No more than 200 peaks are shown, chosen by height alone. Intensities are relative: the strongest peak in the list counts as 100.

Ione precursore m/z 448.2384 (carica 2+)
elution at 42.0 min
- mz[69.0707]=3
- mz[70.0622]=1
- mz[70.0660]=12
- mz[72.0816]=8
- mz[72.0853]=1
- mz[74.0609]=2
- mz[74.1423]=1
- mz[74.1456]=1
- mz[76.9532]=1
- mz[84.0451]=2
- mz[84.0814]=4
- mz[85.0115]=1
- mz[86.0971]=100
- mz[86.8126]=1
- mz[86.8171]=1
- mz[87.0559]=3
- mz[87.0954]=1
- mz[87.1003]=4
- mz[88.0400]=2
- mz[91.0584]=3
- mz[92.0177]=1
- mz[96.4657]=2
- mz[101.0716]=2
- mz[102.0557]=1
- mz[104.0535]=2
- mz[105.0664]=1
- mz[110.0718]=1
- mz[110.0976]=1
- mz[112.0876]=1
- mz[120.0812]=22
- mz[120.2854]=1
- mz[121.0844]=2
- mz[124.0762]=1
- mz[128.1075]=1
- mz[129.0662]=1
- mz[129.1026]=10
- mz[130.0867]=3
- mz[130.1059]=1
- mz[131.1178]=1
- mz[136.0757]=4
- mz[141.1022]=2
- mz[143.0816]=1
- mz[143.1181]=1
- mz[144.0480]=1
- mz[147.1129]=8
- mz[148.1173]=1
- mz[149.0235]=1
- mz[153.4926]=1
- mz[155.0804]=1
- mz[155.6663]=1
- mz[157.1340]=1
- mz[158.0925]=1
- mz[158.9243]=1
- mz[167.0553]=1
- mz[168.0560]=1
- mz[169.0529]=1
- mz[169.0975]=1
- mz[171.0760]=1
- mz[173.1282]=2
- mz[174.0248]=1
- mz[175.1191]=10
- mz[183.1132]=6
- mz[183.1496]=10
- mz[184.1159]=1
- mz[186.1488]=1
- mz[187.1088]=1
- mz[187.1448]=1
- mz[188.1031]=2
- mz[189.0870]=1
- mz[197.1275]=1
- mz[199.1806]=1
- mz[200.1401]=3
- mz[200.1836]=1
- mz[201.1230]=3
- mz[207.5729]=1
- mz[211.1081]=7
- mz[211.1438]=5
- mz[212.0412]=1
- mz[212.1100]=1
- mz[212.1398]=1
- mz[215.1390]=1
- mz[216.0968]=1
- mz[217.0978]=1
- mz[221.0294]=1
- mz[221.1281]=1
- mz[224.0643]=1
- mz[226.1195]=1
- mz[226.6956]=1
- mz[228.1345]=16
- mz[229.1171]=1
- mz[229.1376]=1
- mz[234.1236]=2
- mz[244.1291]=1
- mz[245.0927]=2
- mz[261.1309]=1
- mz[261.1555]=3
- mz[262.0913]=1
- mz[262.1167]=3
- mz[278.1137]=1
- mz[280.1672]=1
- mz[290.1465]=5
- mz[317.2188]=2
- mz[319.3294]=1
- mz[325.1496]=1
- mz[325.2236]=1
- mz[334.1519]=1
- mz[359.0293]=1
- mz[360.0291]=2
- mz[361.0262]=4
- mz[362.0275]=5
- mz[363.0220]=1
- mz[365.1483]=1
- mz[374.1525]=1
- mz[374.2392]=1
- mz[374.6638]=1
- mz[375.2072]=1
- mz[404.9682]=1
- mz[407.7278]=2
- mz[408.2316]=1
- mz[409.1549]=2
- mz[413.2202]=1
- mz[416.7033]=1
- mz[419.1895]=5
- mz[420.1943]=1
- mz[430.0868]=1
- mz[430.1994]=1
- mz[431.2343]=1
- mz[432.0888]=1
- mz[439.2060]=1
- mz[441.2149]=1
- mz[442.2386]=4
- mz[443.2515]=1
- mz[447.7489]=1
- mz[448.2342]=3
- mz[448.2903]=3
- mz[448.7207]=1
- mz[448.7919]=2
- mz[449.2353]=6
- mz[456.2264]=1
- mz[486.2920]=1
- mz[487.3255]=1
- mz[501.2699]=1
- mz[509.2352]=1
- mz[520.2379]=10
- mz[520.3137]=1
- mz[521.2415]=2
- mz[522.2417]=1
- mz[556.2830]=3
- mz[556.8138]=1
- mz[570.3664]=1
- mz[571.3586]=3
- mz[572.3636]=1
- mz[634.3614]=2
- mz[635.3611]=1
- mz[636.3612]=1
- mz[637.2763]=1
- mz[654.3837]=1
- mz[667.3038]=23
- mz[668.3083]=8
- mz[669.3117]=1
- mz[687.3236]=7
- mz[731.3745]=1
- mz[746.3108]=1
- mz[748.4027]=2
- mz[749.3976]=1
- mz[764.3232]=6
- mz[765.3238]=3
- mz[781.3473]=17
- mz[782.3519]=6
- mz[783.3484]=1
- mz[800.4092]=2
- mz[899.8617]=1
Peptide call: FNM[Oxidation]IINK 0.99
Calculated monoisotopic mass: 894.4633 Da
Cleavages seen: 6 of 6
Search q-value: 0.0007
Protein: Cytochrome P450 (WBGene00275927, A0A2A6BB63)
Position in protein: 402-408
Residues whose order the peaks leave open: none
Peak annotations: Imm-L/I 86.0971 | Imm-F 120.0812 | y1-18 129.1026 | y1 147.1129 | Imm-K-17 84.0814 | y2 261.1555 | Imm-N 87.0559 | y1-17 130.0867 | b2 262.1167 | a2 234.1236 | y6 748.4027 | Imm-M 104.0535 | y5 634.3614 | b2-17 245.0927 | b3 409.1549 | Imm-F isotope 121.0844 | y3 374.2392 | y5 isotope 635.3611 | y6-17 731.3745 | y2-17 244.1291 | y1-18 isotope 130.1059 | y4 487.3255 | y5 2nd isotope 636.3612 | y1 isotope 148.1173

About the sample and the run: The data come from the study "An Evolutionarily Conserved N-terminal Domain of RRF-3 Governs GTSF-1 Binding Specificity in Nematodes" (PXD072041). The study's record names Caenorhabditis briggsae and Pristionchus pacificus. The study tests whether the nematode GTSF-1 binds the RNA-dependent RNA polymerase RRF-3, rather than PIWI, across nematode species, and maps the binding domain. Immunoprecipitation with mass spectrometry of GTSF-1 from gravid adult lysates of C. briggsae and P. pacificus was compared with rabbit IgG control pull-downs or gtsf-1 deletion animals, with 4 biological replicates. Digest: trypsin. Tandem mass spectra were obtained on Q Exactive Plus by means of HCD fragmentation.